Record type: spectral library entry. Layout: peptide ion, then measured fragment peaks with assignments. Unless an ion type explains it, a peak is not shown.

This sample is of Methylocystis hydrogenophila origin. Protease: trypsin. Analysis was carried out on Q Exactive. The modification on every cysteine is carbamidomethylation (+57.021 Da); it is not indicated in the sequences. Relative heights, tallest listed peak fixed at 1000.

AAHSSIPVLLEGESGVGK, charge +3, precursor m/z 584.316
129.102; 133 [y(1)-H2O]
147.113; 86 [y(1)]
169.134; 134 [int. PV-CO]
173.129; 123 [int. SI-CO]
186.123; 59 [y(2)-H2O]
197.129; 143 [int. PV]
199.180; 154 [int. LL-CO]
201.123; 116 [int. SI]
204.134; 306 [y(2)]
215.139; 149 [int. LE-CO]
227.176; 101 [int. LL]
243.134; 131 [int. LE]
280.140; 78 [b(3)]
303.205; 70 [y(3)]
310.211; 65 [int. IPV]
323.669; 147 [b(7)-H2O^2]
332.674; 379 [b(7)^2]
360.224; 157 [y(4)]
367.171; 82 [b(4)]
382.208; 130 [b(8)^2]
429.748; 61 [b(9)-H2O^2]
436.193; 168 [b(5)-H2O]
438.751; 170 [b(9)^2]
447.258; 278 [y(5)]
454.205; 139 [b(5)]
539.294; 97 [a(6)]
549.278; 612 [b(6)-H2O]
567.289; 753 [b(6)]
576.299; 113 [y(6)]
633.320; 1000 [y(7)]
664.335; 87 [b(7)]
744.353; 255 [y(8)-H2O]
762.362; 845 [y(8)]
763.407; 777 [b(8)]
858.485; 97 [b(9)-H2O]
875.447; 558 [y(9)]
876.486; 539 [b(9)]
988.529; 227 [y(10)]
Match confidence: high
Other contenders: AAHSSIPVLIEGESGVGK: very low

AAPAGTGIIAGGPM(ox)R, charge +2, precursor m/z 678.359
115.087; 151 [a(2)]
143.082; 87 [b(2)]
175.119; 257 [y(1)]
226.119; 253 [int. PAG]
240.134; 154 [b(3)]
327.167; 224 [int. PAGT]
384.188; 111 [int. PAGTG]
476.227; 101 [y(4)]
497.273; 258 [int. PAGTGI]
533.250; 274 [y(5)]
540.289; 152 [y(6)-CH4SO]
575.322; 256 [y(13)-CH4SO^2]
598.319; 394 [y(13)-H2O^2]
604.287; 423 [y(6)]
607.323; 1000 [y(13)^2]
653.373; 217 [y(7)-CH4SO]
717.370; 533 [y(7)]
823.472; 148 [b(10)]
887.475; 345 [y(9)]
981.548; 192 [y(11)-CH4SO]
988.521; 156 [y(10)]
1045.545; 356 [y(11)]
1052.589; 77 [y(12)-CH4SO]
1116.583; 166 [y(12)]
Match confidence: very high

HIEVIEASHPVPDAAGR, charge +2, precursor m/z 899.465
175.119; 71 [y(1)]
200.103; 314 [int. AAG]
223.156; 427 [a(2)]
232.139; 48 [y(2)]
251.150; 418 [b(2)]
362.183; 202 [b(3)-H2O]
374.215; 375 [y(4)]
380.193; 209 [b(3)]
460.240; 63 [y(9)^2]
479.262; 373 [b(4)]
586.294; 420 [y(6)]
592.346; 231 [b(5)]
709.876; 73 [y(14)^2]
721.388; 222 [b(6)]
765.390; 60 [y(8)-NH3]
774.395; 343 [y(15)^2]
782.416; 1000 [y(8)]
792.427; 191 [b(7)]
830.938; 165 [y(16)^2]
861.450; 104 [b(8)-H2O]
879.457; 205 [b(8)]
890.466; 122 [precursor-H2O^2]
890.962; 167 [precursor-H2O^2+i]
919.475; 298 [y(9)]
988.524; 135 [a(9)]
998.505; 172 [b(9)-H2O]
1006.506; 297 [y(10)]
1016.518; 226 [b(9)]
1077.544; 329 [y(11)]
1206.585; 359 [y(12)]
1212.630; 176 [b(11)]
1319.672; 346 [y(13)]
1418.741; 181 [y(14)]
1424.715; 145 [b(13)]
1547.785; 402 [y(15)]
Match confidence: very high

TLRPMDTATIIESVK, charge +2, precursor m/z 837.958
129.102; 438 [y(1)-H2O]
130.086; 299 [y(1)-NH3]
147.113; 782 [y(1)]
187.144; 199 [a(2)]
199.181; 98 [int. II-CO]
215.139; 154 [b(2)]
227.175; 102 [int. II]
243.133; 138 [int. IE]
246.181; 317 [y(2)]
312.156; 257 [int. IES-H2O]
330.166; 91 [int. IES]
333.213; 650 [y(3)]
371.240; 462 [b(3)]
444.247; 139 [y(4)-H2O]
462.256; 454 [y(4)]
485.245; 321 [b(9)-H2O^2]
494.250; 306 [b(9)^2]
541.787; 719 [b(10)-H2O^2]
550.793; 370 [b(10)^2]
575.338; 267 [y(5)]
607.337; 314 [b(11)^2]
652.843; 90 [y(12)^2]
671.852; 154 [b(12)^2]
688.422; 47 [y(6)]
706.369; 136 [b(13)-H2O^2]
706.861; 79 [b(13)-NH3^2]
714.361; 579 [b(6)]
722.377; 43 [y(13)-NH3^2]
722.881; 45 [y(13)-NH3^2+i]
828.952; 415 [precursor-H2O^2]
886.445; 170 [b(8)]
961.558; 369 [y(9)]
969.478; 293 [b(9)-H2O]
987.493; 493 [b(9)]
1072.583; 94 [a(10)]
1100.577; 1000 [b(10)]
1185.672; 131 [a(11)]
1213.663; 510 [b(11)]
1304.676; 331 [y(12)]
1314.701; 92 [a(12)]
1342.706; 567 [b(12)]
1411.719; 262 [b(13)-H2O]
1429.725; 387 [b(13)]
1500.816; 184 [a(14)]
1528.807; 351 [b(14)]
Match confidence: very high

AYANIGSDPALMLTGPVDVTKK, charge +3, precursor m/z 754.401
169.097; 105 [int. PA]
186.088; 268 [int. AN]
200.139; 197 [int. NI-CO]
207.113; 1000 [a(2)]
228.134; 149 [int. NI]
235.108; 779 [b(2)]
282.181; 150 [int. PAL]
299.171; 116 [int. ANI]
306.143; 234 [b(3)]
349.152; 92 [int. YAN]
376.255; 137 [y(3)]
420.188; 242 [b(4)]
475.323; 123 [y(4)]
533.272; 169 [b(5)]
590.354; 96 [y(5)]
735.424; 488 [y(14)^2]
784.428; 117 [y(15)-NH3^2]
843.494; 698 [y(8)]
864.963; 457 [y(17)^2]
921.505; 154 [y(18)^2]
944.544; 758 [y(9)]
978.526; 100 [y(19)^2]
1057.629; 561 [y(10)]
1073.536; 116 [b(11)]
1188.668; 589 [y(11)]
1301.748; 162 [y(12)]
1469.838; 243 [y(14)]
Match confidence: very high

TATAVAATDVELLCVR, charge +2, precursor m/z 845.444
143.118; 50 [int. AV-CO]
145.097; 96 [a(2)]
155.082; 63 [b(2)-H2O]
171.113; 55 [int. AV]
173.092; 323 [b(2)]
175.119; 211 [y(1)]
201.124; 104 [int. VE-CO]
215.139; 61 [int. EL-CO]
229.119; 64 [int. VE]
242.150; 53 [int. AVA]
243.134; 65 [int. EL]
254.151; 77 [int. TAV-H2O]
256.129; 208 [b(3)-H2O]
272.160; 100 [int. TAV]
274.140; 174 [b(3)]
327.167; 471 [b(4)-H2O]
343.197; 84 [int. ATAV]
345.177; 295 [b(4)]
416.252; 71 [a(5)]
426.236; 169 [b(5)-H2O]
434.218; 163 [y(3)]
444.247; 160 [b(5)]
497.273; 133 [b(6)-H2O]
515.282; 99 [b(6)]
547.302; 110 [y(4)]
568.310; 71 [b(7)-H2O]
660.390; 155 [y(5)]
789.430; 162 [y(6)]
888.499; 264 [y(7)]
1003.529; 255 [y(8)]
1104.573; 455 [y(9)]
1158.581; 70 [y(10)-NH3]
1175.609; 610 [y(10)]
1228.643; 87 [y(11)-H2O]
1246.648; 1000 [y(11)]
1345.721; 248 [y(12)]
1416.749; 60 [y(13)]
Match confidence: very high